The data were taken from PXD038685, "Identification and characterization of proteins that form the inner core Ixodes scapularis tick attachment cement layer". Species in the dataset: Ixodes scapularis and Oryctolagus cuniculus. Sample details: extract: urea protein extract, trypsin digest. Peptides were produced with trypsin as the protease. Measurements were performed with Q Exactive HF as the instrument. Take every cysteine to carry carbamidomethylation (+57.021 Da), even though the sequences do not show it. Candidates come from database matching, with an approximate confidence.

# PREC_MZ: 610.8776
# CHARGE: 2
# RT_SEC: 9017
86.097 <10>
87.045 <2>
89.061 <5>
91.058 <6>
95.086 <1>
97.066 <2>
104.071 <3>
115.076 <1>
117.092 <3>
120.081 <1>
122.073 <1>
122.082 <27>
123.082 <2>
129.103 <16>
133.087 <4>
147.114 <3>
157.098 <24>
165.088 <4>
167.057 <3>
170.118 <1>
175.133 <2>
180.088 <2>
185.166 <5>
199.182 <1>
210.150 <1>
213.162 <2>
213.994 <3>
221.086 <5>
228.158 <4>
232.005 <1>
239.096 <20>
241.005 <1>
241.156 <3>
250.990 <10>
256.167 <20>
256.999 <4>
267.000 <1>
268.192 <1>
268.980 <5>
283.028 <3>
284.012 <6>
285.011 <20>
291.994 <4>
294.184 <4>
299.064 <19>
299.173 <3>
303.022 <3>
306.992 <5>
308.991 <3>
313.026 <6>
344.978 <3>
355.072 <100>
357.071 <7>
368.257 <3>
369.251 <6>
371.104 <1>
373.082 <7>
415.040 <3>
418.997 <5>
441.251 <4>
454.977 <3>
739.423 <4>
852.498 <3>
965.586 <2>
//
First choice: (+43.01)-LVLLNAIFFK
Match confidence: very likely
Backbone bonds with an ion: 7 of 9
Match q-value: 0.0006
Labelled peaks: L/I immonium 86.097, F immonium 120.081, a1 129.103, y1 147.114, b1 157.098, b2 256.167, y2 294.184, int(LNA) 299.173, b3 369.251, y3 441.251, y6 739.423, y7 852.498, y8 965.586